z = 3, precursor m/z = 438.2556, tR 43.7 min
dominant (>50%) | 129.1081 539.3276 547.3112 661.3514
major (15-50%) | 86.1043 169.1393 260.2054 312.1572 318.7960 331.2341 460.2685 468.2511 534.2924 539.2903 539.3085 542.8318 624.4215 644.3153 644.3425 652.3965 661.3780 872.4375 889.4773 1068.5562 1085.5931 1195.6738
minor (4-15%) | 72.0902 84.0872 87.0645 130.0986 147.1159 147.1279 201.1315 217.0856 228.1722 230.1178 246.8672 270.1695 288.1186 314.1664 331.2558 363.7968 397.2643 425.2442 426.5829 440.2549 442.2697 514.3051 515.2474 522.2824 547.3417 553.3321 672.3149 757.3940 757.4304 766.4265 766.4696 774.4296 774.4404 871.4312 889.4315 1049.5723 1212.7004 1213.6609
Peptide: VKPVDLNSEALK - 99%
PTMs: none
Elemental formula: C58H101N15O19
Calculated mass: 1311.7398 Da
Backbone bonds with an ion: 10 of 11
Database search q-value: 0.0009
Neutral mass: 1311.745 Da
Stretches of unproven order: P3-V4
Interpreted peaks:
- 147.1159: y1
- 217.0856: internal-SE
- 228.1722: b2
- 260.2054: y2
- 270.1695: b5++
- 288.1186: internal-SEA
- 312.1572: internal-PVD
- 331.2341: y3
- 425.2442: internal-PVDL
- 440.2549: internal-KPVD
- 442.2697: y4-H2O
- 460.2685: y4
- 522.2824: b5-NH3
- 534.2924: y10-H2O++
- 539.2903: internal-PVDLN
- 539.3276: b5
- 547.3112: y5
- 644.3153: y6-NH3
- 652.3965: b6
- 661.3514: y6
- 757.3940: y7-NH3
- 766.4265: b7
- 774.4404: y7
- 871.4312: y8-H2O
- 872.4375: y8-NH3
- 889.4773: y8
- 1068.5562: y10-NH3
- 1085.5931: y10
- 1195.6738: y11-H2O
- 1213.6609: y11

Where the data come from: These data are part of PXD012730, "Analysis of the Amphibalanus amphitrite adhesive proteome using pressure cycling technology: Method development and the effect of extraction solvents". Sample source (organism): Amphibalanus amphitrite. Peptides were generated by digestion with trypsin. MS used: TripleTOF 5600.